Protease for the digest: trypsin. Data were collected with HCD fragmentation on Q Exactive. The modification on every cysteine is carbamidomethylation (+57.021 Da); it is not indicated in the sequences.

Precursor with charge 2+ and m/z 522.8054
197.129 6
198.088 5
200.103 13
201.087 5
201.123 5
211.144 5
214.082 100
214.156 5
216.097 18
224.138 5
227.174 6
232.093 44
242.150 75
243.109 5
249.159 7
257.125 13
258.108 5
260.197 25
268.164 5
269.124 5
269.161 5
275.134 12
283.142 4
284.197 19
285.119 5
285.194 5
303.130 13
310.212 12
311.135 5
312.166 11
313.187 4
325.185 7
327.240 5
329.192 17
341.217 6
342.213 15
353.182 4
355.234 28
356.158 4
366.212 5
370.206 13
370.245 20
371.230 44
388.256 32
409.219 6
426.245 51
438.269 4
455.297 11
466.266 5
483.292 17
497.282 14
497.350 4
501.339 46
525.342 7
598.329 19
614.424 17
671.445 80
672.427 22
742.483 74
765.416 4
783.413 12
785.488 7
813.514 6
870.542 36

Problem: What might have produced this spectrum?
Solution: SSGAAGLLQLK (prob. 99%)

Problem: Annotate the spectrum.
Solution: 198.09 is SGA-H2O internal, 200.10 is GAA internal, 214.08 is b3-H2O, 214.16 is LQ-CO internal, 216.10 is SGA internal, 227.17 is LL internal, 232.09 is b3, 242.15 is LQ internal, 257.13 is GAAG internal, 260.20 is y2, 275.13 is a4, 284.20 is GLL internal, 285.12 is b4-H2O, 303.13 is b4, 313.19 is AAGL internal, 355.23 is LLQ internal, 356.16 is b5-H2O, 370.25 is y3-H2O, 371.23 is y3-NH3, 388.26 is y3, 501.34 is y4, 614.42 is y5, 671.45 is y6, 742.48 is y7, 813.51 is y8, 870.54 is y9

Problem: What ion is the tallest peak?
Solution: Peak at m/z 214.082, assigned b3-H2O: the first 3 residues (SSG), charge 1+ after loss of water.